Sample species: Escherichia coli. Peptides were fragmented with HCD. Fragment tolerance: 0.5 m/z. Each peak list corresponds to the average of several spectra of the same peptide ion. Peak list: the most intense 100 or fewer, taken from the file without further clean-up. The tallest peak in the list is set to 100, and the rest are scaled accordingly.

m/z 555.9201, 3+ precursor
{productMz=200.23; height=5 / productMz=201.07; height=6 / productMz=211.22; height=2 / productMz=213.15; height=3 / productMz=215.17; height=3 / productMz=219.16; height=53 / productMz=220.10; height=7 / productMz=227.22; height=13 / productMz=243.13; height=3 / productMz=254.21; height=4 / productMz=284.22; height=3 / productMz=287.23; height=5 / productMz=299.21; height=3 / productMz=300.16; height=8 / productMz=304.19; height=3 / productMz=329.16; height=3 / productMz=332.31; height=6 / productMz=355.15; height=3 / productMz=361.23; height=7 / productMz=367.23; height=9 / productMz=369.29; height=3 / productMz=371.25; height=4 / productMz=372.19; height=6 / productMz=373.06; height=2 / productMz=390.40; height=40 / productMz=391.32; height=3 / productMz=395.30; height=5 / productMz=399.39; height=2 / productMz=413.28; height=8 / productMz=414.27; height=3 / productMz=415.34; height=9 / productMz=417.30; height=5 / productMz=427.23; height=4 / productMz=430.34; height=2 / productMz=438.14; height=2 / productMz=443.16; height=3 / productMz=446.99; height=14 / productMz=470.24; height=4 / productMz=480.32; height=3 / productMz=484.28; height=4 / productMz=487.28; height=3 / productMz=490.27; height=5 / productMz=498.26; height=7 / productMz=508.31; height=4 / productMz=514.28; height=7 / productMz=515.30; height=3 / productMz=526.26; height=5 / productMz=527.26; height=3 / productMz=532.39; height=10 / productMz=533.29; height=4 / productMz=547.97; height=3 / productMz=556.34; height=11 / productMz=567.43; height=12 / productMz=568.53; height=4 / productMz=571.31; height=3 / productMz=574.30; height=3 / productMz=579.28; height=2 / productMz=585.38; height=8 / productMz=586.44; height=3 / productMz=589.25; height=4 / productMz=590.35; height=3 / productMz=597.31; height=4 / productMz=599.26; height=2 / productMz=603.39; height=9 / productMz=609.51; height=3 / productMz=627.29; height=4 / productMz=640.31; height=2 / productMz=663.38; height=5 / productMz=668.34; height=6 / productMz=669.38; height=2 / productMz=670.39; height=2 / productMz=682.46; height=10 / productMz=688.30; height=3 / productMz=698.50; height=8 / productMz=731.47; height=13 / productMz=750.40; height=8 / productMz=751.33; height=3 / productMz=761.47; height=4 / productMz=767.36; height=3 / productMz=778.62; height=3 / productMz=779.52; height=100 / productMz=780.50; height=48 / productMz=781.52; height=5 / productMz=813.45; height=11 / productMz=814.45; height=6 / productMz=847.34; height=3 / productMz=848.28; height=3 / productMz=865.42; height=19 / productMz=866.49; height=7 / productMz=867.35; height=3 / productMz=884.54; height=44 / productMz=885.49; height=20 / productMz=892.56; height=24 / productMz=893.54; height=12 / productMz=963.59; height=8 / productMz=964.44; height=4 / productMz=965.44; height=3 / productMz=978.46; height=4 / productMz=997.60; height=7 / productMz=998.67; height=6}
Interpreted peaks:
y2 +ER 304.19
y3 +L 417.30
y4 +D 532.39
y5 +M 663.38
y6 +S 750.40
y7 +D 865.42
y8 +L 978.46
y10²⁺ +QV 603.39
b3 +EME 390.40
b5 +AQ 589.25
b6 +V 688.30
b3 M+1 391.32
y4 M+1 533.29
y6 M+1 751.33
y7 M+1 866.49
Matches:
1. EMEAQVLDSMDLER (99%)
Calculated monoisotopic mass: 1664.7386 Da
Intensity explained: 16%
Bonds covered: 10 of 13
Protein's organism: Escherichia coli
Stretches of unproven order: E1-E3, E13-R14